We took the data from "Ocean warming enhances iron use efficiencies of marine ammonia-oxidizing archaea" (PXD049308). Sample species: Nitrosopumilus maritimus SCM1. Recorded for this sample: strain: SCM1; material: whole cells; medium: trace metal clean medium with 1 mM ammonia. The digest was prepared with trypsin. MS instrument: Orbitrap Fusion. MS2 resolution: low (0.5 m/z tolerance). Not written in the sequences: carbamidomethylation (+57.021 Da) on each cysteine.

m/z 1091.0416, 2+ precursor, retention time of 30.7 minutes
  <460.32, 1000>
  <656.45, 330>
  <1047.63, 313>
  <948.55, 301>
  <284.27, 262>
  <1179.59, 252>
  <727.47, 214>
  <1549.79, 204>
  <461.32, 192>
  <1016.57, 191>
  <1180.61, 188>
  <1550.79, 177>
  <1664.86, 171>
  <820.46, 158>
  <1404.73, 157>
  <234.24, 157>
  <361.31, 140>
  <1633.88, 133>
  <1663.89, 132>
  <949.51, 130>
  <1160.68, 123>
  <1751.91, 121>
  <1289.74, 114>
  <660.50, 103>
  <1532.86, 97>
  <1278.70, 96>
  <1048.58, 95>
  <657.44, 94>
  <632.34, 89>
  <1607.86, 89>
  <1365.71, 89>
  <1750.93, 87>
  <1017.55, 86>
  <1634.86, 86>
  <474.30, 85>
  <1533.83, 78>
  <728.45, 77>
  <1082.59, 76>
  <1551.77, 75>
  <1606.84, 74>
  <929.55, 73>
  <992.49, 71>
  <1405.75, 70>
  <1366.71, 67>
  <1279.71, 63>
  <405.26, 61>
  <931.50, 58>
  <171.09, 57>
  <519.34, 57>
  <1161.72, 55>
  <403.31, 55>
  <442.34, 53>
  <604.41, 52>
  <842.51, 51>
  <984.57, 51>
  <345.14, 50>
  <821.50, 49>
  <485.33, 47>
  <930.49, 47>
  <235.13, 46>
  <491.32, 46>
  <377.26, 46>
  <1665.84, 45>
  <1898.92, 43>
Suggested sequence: GIIFSGGPSSVYSSDAPVPESK, 99%
Mods: none | Monoisotopic mass: 2180.0637 Da | Share of listed intensity explained: 63% | Backbone bonds with an ion: 16 of 21 | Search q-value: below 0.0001 | Source protein: GMP synthase [glutamine-hydrolyzing] (guaA, A9A5Z1) | Location: 47-68 | Measured neutral mass: 2180.069 Da
Interpreted peaks:
- y2+ +SK, 234.24
- y4+ +PE, 460.32
- y6+ +PV, 656.45
- y7+ +A, 727.47
- y8+ +D, 842.51
- y9+ +S, 929.55
- y10+ +S, 1016.57
- y11+ +Y, 1179.59
- y12+ +V, 1278.70
- y13+ +S, 1365.71
- y15+ +PS, 1549.79
- y16+ +G, 1606.84
- y17+ +G, 1663.89
- y18+ +S, 1750.93
- b2+ +GI, 171.09
- b3+ +I, 284.27
- b7+, 632.34
- y3-H2O+, 345.14
- y4-H2O+, 442.34
- y15-NH3+, 1532.86
- b11-H2O+, 984.57
- a4+, 403.31
- a7+, 604.41
- y4+ M+1, 461.32
- y6+ M+1, 657.44
- y7+ M+1, 728.45
- y9+ M+1, 930.49
- y10+ M+1, 1017.55
- y11+ M+1, 1180.61
- y12+ M+1, 1279.71
- y13+ M+1, 1366.71
- y15-NH3+ M+1, 1533.83
- y15+ M+1, 1550.79
- y16+ M+1, 1607.86
- y17+ M+1, 1664.86